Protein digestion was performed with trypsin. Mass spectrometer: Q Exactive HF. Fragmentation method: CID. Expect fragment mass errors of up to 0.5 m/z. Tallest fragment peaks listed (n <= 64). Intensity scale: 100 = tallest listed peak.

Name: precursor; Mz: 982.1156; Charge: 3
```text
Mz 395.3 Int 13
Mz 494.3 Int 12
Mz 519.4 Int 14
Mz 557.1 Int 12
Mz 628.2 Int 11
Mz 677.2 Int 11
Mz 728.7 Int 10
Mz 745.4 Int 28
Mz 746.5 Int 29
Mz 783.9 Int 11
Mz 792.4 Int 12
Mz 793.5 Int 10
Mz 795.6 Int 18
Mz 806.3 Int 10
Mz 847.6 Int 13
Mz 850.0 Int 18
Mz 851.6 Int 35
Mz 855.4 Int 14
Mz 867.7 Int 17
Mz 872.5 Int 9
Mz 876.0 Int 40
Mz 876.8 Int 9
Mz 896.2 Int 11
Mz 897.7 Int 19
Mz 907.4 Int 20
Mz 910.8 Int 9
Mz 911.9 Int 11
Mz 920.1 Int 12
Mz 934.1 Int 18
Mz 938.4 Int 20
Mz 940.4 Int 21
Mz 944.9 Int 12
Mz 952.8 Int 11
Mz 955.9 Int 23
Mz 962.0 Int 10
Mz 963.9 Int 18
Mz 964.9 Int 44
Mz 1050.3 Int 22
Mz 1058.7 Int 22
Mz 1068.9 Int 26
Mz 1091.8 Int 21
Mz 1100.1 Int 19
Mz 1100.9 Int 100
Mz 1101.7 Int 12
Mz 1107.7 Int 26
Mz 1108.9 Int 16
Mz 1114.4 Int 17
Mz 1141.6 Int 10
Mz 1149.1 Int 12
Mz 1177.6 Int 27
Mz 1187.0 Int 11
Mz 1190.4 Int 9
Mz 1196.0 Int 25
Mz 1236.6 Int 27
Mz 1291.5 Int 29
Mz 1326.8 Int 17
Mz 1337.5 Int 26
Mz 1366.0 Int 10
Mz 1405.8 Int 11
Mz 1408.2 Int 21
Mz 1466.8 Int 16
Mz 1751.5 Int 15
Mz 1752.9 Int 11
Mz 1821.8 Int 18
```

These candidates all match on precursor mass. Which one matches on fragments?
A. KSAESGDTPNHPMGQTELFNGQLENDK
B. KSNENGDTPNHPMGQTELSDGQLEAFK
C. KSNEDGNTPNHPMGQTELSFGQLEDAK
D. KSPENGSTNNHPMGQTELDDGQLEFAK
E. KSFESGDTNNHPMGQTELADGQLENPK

B

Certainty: 99%
Marked peaks: y4 (494.3) | b7 (745.4) | y7 (792.4) | y16^2 (876.0) | y8 (907.4) | y17^2 (944.9) | y19^2 (1050.3) | y20^2 (1100.9) | y10 (1107.7) | y10 iso1 (1108.9) | b11-NH3 or y22-H2O^2 (1177.6) | y22^2 (1187.0) | y11 (1236.6) | b12 (1291.5) | y12 (1337.5)